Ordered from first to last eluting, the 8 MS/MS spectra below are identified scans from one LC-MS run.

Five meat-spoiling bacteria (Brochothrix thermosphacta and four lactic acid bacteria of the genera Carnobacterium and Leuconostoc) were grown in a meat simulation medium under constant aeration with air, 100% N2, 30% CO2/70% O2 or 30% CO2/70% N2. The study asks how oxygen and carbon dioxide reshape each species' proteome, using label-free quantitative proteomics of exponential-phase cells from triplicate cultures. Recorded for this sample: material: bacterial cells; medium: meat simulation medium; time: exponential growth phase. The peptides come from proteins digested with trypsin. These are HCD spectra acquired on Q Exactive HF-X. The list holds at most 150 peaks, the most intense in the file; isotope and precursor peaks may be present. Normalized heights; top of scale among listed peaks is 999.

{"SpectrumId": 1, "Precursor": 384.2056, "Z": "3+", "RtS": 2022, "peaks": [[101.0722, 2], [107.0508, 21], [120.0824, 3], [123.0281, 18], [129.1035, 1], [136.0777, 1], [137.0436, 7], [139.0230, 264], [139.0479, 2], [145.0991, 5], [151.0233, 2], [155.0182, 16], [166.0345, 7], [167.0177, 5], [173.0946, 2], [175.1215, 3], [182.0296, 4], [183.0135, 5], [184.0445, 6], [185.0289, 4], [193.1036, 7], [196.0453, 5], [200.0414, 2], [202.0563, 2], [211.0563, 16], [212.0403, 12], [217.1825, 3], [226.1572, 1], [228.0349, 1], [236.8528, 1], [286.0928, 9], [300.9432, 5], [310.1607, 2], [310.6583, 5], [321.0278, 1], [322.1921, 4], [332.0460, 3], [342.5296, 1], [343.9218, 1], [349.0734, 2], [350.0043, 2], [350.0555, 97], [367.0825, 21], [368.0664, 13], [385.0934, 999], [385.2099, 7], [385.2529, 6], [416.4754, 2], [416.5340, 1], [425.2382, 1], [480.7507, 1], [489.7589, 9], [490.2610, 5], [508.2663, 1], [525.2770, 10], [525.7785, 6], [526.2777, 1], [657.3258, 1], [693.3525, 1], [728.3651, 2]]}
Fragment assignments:
120.0824: immonium F
145.0991: a2
173.0946: b2
175.1215: y1
322.1921: y2
425.2382: y6++
480.7507: y7-H2O++
489.7589: y7++
490.2610: y7++ 13C
525.2770: y8++
525.7785: y8++ 13C
526.2777: y8++ 13C2
693.3525: y5
Suggested sequence: TAERLEEFR (confidence 0.90)
Chemical formula: C49H79N15O17
Intensity explained: 3%
Bonds covered: 6 of 8

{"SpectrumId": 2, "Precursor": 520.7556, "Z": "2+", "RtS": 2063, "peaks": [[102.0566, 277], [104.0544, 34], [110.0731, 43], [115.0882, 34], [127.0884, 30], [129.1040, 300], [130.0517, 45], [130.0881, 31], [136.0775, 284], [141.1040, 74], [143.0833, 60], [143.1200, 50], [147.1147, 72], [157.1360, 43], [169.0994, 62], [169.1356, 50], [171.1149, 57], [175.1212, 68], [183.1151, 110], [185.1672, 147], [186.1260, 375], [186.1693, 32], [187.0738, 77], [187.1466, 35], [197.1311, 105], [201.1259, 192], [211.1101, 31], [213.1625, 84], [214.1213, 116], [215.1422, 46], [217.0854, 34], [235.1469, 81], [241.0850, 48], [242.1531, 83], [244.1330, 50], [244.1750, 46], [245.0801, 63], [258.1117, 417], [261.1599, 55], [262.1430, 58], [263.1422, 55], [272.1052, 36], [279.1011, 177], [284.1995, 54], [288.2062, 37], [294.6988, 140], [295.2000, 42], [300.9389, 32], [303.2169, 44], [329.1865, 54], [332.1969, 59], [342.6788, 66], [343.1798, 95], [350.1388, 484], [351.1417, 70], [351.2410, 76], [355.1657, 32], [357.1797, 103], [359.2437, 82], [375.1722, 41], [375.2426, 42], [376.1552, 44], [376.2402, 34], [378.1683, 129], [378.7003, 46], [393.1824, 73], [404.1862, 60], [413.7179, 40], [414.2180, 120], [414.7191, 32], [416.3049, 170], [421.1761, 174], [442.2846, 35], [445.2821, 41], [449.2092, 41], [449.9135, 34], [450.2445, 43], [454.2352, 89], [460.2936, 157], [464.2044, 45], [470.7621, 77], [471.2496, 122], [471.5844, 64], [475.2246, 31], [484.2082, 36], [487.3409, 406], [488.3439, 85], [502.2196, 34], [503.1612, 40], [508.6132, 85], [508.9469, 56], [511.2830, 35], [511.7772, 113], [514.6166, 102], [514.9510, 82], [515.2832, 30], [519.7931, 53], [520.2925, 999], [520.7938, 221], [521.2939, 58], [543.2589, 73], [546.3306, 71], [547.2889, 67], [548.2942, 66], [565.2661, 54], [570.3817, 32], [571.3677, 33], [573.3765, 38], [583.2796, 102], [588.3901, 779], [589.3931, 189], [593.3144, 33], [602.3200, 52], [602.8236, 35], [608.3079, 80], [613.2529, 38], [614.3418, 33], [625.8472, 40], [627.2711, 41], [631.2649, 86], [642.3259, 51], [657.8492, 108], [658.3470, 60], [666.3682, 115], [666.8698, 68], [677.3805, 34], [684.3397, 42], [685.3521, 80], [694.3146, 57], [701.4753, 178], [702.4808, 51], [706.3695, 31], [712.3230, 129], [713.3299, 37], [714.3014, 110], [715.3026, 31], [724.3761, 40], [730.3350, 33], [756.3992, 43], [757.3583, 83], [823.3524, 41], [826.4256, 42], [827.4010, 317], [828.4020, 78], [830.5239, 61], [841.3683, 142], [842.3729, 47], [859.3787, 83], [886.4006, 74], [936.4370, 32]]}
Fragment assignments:
129.1040: y1-H2O
130.0881: y1-NH3
136.0775: immonium Y
147.1147: y1
186.1260: a2
214.1213: b2
244.1330: y2-H2O
262.1430: y2
464.2044: y4
627.2711: y5
714.3014: y6
715.3026: y6 13C
Suggested sequence: NVLSYSDDK (confidence 0.90)
Chemical formula: C44H69N11O18
Intensity explained: 11%
Bonds covered: 6 of 8
Likely also present: EVKDEEELTALRK (3+), giving y2 303.2169, y3 416.3049, y4 487.3409, y5 588.3901, y6 701.4753, b6 730.3350, y7 830.5239, b7 859.3787

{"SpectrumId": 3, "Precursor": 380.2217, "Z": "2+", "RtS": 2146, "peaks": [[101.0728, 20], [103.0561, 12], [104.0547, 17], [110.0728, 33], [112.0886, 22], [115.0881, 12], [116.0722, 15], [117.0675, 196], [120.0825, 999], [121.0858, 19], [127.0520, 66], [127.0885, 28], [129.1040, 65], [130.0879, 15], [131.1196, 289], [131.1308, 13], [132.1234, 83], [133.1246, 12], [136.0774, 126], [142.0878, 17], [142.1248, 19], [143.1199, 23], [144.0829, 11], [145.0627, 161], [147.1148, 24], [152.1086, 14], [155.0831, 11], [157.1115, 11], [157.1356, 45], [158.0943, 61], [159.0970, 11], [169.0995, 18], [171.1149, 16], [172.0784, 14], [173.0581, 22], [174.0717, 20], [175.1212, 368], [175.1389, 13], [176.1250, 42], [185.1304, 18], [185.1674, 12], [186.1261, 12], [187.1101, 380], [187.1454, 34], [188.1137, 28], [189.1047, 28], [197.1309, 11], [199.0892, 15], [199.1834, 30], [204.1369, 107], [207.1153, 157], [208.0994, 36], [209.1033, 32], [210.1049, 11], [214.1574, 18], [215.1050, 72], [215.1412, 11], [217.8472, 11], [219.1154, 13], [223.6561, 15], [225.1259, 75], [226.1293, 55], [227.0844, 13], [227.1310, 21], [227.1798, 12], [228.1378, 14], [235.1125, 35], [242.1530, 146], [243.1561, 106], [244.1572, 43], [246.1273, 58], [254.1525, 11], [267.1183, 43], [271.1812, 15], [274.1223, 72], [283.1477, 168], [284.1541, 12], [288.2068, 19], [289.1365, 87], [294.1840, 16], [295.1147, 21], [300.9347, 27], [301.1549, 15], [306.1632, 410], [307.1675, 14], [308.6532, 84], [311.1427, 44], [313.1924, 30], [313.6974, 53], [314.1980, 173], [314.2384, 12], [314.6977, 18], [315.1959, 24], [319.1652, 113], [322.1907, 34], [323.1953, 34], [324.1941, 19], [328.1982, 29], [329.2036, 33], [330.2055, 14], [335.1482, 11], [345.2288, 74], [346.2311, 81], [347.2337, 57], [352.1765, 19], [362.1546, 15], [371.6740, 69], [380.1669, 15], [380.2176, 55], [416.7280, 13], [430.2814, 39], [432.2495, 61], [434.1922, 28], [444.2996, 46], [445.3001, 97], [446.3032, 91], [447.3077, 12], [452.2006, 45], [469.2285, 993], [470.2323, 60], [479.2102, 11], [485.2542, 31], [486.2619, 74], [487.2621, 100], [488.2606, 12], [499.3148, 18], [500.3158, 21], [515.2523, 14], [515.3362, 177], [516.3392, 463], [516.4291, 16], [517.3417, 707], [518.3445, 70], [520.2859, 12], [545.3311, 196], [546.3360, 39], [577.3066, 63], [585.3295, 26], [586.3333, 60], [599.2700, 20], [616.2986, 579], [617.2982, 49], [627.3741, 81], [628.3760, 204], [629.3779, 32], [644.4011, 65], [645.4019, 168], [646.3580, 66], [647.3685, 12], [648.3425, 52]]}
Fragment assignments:
129.1040: y1-H2O
130.0879: y1-NH3
147.1148: y1
186.1261: y2-H2O
187.1101: a2
188.1137: a2 13C
204.1369: y2
215.1050: b2
301.1549: y3-H2O
313.6974: y6-H2O++
319.1652: y3
380.2176: p++
432.2495: y4
545.3311: y5
546.3360: y5 13C
627.3741: y6-NH3
644.4011: y6
Suggested sequence: DVLIDGK (confidence 0.90)
Chemical formula: C33H58N8O12
Intensity explained: 12%
Bonds covered: 6 of 6
Likely also present: LAGPEFK (2+), giving b2 185.1304, b3 242.1530, y2 294.1840, y4 520.2859, y5 577.3066, y6 648.3425

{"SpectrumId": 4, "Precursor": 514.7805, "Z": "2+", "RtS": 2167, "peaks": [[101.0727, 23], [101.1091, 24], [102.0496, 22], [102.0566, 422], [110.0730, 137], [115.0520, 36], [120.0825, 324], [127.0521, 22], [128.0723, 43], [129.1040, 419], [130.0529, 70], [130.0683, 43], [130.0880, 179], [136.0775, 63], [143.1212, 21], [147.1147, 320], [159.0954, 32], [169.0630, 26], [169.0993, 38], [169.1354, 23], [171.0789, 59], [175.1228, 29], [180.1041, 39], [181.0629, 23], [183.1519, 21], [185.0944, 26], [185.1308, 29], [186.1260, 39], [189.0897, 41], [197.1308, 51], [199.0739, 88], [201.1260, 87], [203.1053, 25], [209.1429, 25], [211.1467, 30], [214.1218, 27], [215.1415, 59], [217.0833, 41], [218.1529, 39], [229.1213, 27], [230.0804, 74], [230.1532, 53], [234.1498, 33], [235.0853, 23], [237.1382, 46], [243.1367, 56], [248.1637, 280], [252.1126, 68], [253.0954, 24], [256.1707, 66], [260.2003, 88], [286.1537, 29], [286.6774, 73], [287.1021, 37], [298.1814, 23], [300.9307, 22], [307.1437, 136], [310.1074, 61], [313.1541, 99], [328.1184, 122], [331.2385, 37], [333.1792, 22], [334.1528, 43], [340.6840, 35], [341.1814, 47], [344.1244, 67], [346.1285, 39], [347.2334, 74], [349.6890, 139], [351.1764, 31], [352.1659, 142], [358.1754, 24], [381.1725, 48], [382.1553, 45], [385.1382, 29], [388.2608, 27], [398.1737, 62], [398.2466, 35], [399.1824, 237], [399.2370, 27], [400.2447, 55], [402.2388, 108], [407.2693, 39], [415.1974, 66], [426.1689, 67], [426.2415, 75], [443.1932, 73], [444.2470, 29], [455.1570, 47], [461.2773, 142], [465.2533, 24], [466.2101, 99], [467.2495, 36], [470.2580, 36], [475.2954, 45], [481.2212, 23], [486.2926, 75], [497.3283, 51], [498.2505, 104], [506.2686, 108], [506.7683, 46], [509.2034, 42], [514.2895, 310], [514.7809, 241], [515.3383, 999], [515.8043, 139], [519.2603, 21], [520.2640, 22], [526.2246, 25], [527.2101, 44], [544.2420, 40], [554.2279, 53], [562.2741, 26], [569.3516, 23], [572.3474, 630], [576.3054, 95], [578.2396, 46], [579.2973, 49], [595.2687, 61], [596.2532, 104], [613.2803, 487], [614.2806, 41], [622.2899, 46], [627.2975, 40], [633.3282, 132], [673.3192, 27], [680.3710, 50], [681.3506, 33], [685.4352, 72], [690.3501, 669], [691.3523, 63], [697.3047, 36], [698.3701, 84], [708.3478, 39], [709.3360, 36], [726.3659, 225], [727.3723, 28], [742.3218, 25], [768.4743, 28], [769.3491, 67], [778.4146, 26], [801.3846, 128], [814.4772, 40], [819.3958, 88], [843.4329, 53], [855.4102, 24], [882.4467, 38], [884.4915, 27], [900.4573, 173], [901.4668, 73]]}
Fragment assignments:
101.1091: a1
102.0566: immonium E
120.0825: immonium F
129.1040: y1-H2O
130.0880: y1-NH3
136.0775: immonium Y
147.1147: y1
169.0993: b2-NH3
186.1260: b2
260.2003: y2
407.2693: y3
506.2686: p-NH3++
506.7683: p-NH3++ 13C
514.7809: p++
622.2899: b6
680.3710: y6
843.4329: y7
882.4467: b8
900.4573: y8
901.4668: y8 13C
Suggested sequence: KGYGSEFLK (confidence 0.99)
Chemical formula: C48H73N11O14
Intensity explained: 22%
Bonds covered: 6 of 8
Source protein: Acetyltransferase (C122C_0907, A0A9Q3SUV2)

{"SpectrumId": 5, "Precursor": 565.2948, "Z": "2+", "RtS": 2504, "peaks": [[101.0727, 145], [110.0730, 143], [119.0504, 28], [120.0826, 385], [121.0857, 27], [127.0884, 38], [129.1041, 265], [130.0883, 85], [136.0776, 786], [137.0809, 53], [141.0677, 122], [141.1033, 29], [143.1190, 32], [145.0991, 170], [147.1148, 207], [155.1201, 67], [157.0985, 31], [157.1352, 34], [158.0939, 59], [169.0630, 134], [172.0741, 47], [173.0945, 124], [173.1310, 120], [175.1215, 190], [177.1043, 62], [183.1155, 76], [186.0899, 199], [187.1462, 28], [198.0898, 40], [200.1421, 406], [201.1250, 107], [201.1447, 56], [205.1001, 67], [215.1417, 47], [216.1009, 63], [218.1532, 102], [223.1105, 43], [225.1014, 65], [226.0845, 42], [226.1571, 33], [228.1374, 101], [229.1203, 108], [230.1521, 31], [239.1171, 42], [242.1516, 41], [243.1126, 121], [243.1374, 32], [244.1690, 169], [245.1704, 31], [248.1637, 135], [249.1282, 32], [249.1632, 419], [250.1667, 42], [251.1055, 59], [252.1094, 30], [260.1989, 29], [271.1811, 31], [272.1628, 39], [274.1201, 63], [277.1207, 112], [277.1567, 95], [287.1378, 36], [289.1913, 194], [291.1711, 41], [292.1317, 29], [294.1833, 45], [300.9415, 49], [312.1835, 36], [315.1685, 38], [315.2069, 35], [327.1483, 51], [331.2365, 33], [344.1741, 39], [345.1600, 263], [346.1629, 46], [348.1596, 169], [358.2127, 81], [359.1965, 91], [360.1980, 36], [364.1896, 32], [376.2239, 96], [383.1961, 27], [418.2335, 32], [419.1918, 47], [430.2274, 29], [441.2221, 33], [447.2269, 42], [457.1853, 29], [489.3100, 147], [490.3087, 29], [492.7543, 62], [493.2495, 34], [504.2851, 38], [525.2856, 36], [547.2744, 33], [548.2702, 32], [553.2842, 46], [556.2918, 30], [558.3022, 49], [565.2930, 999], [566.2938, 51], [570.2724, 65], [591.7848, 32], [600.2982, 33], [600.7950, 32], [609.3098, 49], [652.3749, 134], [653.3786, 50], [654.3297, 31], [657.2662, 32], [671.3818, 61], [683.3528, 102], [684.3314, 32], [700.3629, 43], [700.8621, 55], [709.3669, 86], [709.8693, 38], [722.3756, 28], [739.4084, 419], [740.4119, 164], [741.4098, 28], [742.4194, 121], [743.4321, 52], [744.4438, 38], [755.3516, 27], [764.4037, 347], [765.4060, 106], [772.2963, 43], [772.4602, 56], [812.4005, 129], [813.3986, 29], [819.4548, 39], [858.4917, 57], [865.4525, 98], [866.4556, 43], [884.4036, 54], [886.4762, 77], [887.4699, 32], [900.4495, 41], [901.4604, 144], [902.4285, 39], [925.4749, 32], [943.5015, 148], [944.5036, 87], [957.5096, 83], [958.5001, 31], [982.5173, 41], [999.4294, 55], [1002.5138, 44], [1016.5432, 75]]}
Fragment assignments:
110.0730: immonium H
120.0826: immonium F
121.0857: immonium F 13C
158.0939: y1-NH3
175.1215: y1
177.1043: a2
205.1001: b2
277.1207: y4-NH3++
312.1835: y2
441.2221: y3
447.2269: b4
556.2918: p-H2O++
565.2930: p++
570.2724: y4
683.3528: y5
812.4005: y6
813.3986: y6 13C
925.4749: y7
982.5173: y8
Suggested sequence: FGIEIEEHR (confidence 0.90)
Chemical formula: C50H76N14O16
Intensity explained: 19%
Bonds covered: 8 of 8
Likely also present: ANGFSYLQTK (2+), giving y1 147.1148, b2 186.0899, b3 243.1126, y2 248.1637, y3 376.2239, y4 489.3100, y5 652.3749, y6 739.4084, y7 886.4762, y8 943.5015

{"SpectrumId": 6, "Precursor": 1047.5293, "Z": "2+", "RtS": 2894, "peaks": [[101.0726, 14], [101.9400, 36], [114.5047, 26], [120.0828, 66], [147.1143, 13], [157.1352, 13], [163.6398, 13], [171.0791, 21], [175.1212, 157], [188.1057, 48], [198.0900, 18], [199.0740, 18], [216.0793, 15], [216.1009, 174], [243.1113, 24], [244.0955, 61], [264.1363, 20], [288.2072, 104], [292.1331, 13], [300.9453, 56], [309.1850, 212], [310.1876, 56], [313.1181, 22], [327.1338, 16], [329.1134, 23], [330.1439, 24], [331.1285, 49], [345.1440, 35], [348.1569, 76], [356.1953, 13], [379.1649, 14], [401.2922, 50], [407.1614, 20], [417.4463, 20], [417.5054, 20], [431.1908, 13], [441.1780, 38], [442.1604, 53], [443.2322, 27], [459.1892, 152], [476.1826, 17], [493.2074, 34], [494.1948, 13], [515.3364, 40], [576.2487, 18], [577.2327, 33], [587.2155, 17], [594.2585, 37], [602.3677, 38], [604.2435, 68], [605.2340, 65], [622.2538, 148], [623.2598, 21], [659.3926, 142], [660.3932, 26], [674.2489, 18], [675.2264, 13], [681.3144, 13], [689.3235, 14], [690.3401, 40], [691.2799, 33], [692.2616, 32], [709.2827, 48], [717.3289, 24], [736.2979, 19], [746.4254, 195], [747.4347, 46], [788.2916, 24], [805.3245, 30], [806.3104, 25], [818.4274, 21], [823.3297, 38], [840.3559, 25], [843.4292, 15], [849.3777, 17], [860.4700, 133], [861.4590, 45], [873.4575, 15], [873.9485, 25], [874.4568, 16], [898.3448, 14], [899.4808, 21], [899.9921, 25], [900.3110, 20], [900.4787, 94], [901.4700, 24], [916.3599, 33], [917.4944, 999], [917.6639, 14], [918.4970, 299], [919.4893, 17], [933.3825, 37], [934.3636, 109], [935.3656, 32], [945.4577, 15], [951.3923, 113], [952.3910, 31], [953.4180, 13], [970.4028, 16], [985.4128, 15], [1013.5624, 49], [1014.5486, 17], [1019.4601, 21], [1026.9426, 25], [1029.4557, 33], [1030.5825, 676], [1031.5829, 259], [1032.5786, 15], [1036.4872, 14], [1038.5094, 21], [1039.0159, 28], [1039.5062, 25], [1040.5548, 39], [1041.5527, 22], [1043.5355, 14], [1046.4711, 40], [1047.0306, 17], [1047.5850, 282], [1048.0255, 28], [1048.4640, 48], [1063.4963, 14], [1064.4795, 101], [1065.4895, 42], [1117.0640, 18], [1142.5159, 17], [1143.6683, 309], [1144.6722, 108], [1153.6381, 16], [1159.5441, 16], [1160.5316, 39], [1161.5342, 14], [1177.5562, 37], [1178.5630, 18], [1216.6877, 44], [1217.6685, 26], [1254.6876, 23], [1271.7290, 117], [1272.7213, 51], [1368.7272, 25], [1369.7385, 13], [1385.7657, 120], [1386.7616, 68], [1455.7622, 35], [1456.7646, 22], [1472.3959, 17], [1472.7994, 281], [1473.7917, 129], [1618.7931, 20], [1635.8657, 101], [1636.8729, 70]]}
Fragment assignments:
101.0726: immonium Q
175.1212: y1
188.1057: a2
198.0900: b2-H2O
199.0740: b2-NH3
216.1009: b2
243.1113: int NQ
244.0955: int DQ
264.1363: int QY-CO
288.2072: y2
292.1331: int QY
313.1181: b3-H2O
327.1338: int TDQ-H2O
330.1439: int SNQ
331.1285: b3
345.1440: int TDQ
356.1953: int NQI
379.1649: int QYS
401.2922: y3
407.1614: int DQY
431.1908: a4
441.1780: b4-H2O
442.1604: b4-NH3
443.2322: int SNQI
459.1892: b4
493.2074: int QYSN
494.1948: int DQYS
515.3364: y4
594.2585: a5
602.3677: y5
604.2435: b5-H2O
605.2340: b5-NH3
622.2538: b5
623.2598: b5 13C
659.3926: y6
660.3932: y6 13C
691.2799: b6-H2O
692.2616: b6-NH3
709.2827: b6
746.4254: y7
747.4347: y7 13C
805.3245: b7-H2O
806.3104: b7-NH3
823.3297: b7
860.4700: y8
873.4575: y16-H2O++
873.9485: y16-NH3++
874.4568: y16-NH3++ 13C
899.4808: y9-H2O
917.4944: y9
918.4970: y9 13C
933.3825: b8-H2O
934.3636: b8-NH3
935.3656: b8-NH3 13C
951.3923: b8
952.3910: b8 13C
1030.5825: y10
1031.5829: y10 13C
1032.5786: y10 13C2
1036.4872: a9
1064.4795: b9
1065.4895: b9 13C
1143.6683: y11
1144.6722: y11 13C
1159.5441: b10-H2O
1160.5316: b10-NH3
1161.5342: b10-NH3 13C
1177.5562: b10
1178.5630: b10 13C
1254.6876: y12-NH3
1271.7290: y12
1272.7213: y12 13C
1385.7657: y13
1386.7616: y13 13C
1455.7622: y14-NH3
1456.7646: y14-NH3 13C
1472.7994: y14
1473.7917: y14 13C
1635.8657: y15
1636.8729: y15 13C
Suggested sequence: NTDQYSNQIIGNSGSNLLR (confidence 0.99)
Chemical formula: C86H140N28O33
Intensity explained: 75%
Bonds covered: 17 of 18

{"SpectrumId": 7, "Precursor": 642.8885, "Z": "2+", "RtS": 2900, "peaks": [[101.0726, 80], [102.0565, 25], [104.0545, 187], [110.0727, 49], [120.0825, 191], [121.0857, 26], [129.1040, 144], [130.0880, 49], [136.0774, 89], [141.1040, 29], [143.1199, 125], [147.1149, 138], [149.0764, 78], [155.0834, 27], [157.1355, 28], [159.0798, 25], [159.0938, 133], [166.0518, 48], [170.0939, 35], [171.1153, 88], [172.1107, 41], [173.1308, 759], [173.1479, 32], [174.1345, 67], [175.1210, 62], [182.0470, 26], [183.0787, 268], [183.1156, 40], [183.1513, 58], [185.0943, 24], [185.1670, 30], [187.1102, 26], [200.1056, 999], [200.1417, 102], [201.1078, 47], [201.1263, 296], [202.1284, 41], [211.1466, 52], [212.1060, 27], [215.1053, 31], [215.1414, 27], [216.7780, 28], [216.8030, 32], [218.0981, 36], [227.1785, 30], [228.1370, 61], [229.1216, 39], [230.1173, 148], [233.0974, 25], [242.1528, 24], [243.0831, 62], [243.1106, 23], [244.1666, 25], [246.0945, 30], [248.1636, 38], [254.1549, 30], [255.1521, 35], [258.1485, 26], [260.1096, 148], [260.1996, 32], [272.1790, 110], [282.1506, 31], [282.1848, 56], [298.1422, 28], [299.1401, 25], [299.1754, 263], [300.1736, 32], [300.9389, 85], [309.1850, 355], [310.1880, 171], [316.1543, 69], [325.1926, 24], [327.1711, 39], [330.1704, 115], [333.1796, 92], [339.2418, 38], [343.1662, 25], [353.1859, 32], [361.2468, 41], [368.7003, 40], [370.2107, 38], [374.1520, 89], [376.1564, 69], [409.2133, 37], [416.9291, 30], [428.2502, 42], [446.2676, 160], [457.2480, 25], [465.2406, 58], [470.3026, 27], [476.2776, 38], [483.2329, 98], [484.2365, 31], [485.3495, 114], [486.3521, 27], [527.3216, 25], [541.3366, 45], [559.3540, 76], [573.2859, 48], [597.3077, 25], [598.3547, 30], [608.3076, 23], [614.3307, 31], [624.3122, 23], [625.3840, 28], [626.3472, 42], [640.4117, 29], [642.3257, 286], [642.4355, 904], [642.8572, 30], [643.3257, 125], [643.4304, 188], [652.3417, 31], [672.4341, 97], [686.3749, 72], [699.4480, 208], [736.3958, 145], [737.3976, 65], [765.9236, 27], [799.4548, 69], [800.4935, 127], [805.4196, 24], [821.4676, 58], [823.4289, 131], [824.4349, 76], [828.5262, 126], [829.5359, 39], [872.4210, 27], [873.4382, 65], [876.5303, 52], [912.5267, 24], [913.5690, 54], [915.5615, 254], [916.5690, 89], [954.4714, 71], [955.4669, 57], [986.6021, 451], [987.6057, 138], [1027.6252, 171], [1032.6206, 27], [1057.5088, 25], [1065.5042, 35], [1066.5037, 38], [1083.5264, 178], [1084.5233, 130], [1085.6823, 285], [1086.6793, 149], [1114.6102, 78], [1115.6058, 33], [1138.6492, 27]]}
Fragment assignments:
101.0726: immonium Q
102.0565: immonium E
129.1040: y1-H2O
130.0880: y1-NH3
147.1149: y1
172.1107: a2
183.0787: b2-NH3
200.1056: b2
201.1078: b2 13C
258.1485: y2-H2O
282.1506: b3-NH3
299.1754: b3
316.1543: y3-NH3
333.1796: y3
353.1859: b4-NH3
370.2107: b4
428.2502: y4-H2O
446.2676: y4
457.2480: b5
541.3366: y5-H2O
559.3540: y5
672.4341: y6
828.5262: y8
829.5359: y8 13C
915.5615: y9
916.5690: y9 13C
986.6021: y10
987.6057: y10 13C
1085.6823: y11
1086.6793: y11 13C
1138.6492: b12
Suggested sequence: AQVASGVLIIGEK (confidence 0.99)
Chemical formula: C57H101N15O18
Intensity explained: 32%
Bonds covered: 9 of 12

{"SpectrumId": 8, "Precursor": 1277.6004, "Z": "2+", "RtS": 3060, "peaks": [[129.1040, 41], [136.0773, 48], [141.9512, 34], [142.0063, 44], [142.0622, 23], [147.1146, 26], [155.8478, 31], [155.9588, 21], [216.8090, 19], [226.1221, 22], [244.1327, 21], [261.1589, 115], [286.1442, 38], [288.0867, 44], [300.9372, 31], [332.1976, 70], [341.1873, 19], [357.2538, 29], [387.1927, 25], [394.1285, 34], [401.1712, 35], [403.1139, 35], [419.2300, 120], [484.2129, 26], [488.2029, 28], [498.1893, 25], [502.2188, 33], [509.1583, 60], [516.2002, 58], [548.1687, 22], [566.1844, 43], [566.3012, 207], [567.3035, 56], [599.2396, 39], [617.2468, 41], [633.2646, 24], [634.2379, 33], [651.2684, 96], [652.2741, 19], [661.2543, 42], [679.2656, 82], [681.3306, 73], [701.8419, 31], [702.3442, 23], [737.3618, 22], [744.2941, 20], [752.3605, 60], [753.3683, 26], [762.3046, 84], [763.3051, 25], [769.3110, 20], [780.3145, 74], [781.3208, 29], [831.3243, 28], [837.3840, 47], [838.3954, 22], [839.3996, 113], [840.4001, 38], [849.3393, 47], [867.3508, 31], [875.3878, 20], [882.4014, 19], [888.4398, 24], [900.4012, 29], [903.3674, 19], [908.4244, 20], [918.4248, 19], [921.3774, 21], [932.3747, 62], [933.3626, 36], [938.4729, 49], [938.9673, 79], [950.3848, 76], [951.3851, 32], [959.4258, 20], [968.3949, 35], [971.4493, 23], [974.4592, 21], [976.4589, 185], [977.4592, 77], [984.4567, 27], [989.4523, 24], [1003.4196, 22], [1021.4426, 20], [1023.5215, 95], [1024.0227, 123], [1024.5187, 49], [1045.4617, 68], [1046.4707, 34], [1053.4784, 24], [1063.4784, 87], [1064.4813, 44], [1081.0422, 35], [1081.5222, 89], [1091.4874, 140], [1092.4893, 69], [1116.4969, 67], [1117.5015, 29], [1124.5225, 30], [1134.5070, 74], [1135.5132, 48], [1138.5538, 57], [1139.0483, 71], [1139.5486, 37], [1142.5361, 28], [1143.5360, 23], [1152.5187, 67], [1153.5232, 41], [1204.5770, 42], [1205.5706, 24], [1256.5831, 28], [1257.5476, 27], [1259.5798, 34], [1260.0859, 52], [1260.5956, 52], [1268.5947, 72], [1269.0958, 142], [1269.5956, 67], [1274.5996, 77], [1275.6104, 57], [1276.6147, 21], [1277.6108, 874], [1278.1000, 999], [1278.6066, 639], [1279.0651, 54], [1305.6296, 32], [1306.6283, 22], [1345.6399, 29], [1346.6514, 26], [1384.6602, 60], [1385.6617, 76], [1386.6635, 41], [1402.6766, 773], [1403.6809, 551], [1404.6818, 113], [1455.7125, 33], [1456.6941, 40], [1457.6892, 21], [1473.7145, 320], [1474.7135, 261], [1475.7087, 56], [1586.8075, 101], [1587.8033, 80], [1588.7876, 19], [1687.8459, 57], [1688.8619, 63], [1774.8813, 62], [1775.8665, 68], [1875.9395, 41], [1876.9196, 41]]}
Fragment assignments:
129.1040: y1-H2O
136.0773: immonium Y
147.1146: y1
244.1327: y2-NH3
261.1589: y2
286.1442: int DGL
288.0867: int DDG
332.1976: y3
387.1927: int DGLT
394.1285: b3
401.1712: int DDGL
403.1139: int DDDG
419.2300: y4
509.1583: b4
548.1687: b5-H2O
566.1844: b5
566.3012: y5
567.3035: y5 13C
651.2684: a6
652.2741: a6 13C
661.2543: b6-H2O
679.2656: b6
681.3306: y6
701.8419: y13++
702.3442: y13++ 13C
737.3618: y14++
752.3605: y7
753.3683: y7 13C
762.3046: b7-H2O
763.3051: b7-H2O 13C
780.3145: b7
781.3208: b7 13C
839.3996: y8
840.4001: y8 13C
849.3393: b8-H2O
867.3508: b8
938.4729: y18++
938.9673: y18++ 13C
950.3848: b9-H2O
951.3851: b9-H2O 13C
959.4258: y9-NH3
968.3949: b9
976.4589: y9
977.4592: y9 13C
1023.5215: y20++
1024.0227: y20++ 13C
1024.5187: y20++ 13C2
1063.4784: b10-H2O
1064.4813: b10-H2O 13C
1081.0422: y21++
1091.4874: y10
1092.4893: y10 13C
1124.5225: a11
1134.5070: b11-H2O
1135.5132: b11-H2O 13C
1138.5538: y22++
1139.0483: y22++ 13C
1139.5486: y22++ 13C2
1152.5187: b11
1153.5232: b11 13C
1204.5770: y11
1205.5706: y11 13C
1268.5947: p-H2O++
1269.0958: p-NH3++
1269.5956: p-NH3++ 13C
1305.6296: y12
1306.6283: y12 13C
1384.6602: y13-H2O
1385.6617: y13-NH3
1386.6635: y13-NH3 13C
1402.6766: y13
1403.6809: y13 13C
1404.6818: y13 13C2
1455.7125: y14-H2O
1456.6941: y14-NH3
1457.6892: y14-NH3 13C
1473.7145: y14
1474.7135: y14 13C
1475.7087: y14 13C2
1586.8075: y15
1587.8033: y15 13C
1687.8459: y16
1688.8619: y16 13C
1774.8813: y17
1875.9395: y18
Suggested sequence: YDDDGLTSTLAPTIDHSADFSANK (confidence 0.99)
Chemical formula: C109H164N28O43
Intensity explained: 59%
Bonds covered: 22 of 23
Source protein: HIT family protein (C122C_0291, A0A9Q3XSW8)